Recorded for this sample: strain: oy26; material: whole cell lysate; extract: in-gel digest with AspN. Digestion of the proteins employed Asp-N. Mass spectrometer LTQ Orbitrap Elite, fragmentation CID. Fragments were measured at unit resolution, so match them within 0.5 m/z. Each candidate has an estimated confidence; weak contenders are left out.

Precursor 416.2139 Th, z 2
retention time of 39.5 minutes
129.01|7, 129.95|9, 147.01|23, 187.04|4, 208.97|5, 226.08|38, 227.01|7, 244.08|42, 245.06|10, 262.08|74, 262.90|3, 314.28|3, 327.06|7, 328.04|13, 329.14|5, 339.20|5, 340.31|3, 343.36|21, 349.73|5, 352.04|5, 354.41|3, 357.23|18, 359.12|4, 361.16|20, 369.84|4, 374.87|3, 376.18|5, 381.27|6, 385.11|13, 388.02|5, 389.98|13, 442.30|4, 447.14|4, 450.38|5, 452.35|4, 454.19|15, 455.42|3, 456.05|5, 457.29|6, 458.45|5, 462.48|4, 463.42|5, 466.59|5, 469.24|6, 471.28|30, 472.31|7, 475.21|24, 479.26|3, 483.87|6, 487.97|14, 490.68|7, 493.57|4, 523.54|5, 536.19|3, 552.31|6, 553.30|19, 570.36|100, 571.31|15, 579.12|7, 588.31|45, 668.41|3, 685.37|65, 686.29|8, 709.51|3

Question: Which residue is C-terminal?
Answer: Q = glutamine.

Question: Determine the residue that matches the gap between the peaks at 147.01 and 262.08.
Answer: The gap comes to 115.07. The residue that fits is aspartate (D), residue mass 115.03.

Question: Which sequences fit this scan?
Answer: {"DKINVDQ": "99%"}

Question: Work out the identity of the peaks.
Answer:
  570.36 b_5+
  262.08 y_2+
  685.37 b_6+
  588.31 y_5+
  244.08 b_2+
  226.08 b_2-H2O+
  471.28 b_4+
  475.21 y_4+
  147.01 y_1+
  343.36 b_6++
  361.16 y_3+
  553.30 b_5-NH3+
  357.23 b_3+
  454.19 b_4-NH3+
  686.29 b_6+ M+1
  472.31 b_4+ M+1
  552.31 b_5-H2O+
  457.29 y_4-H2O+
  339.20 b_3-H2O+
  668.41 b_6-NH3+

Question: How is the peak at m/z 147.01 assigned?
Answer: m/z 147.01 corresponds to y_1+, i.e. the last residue (Q), charge 1+.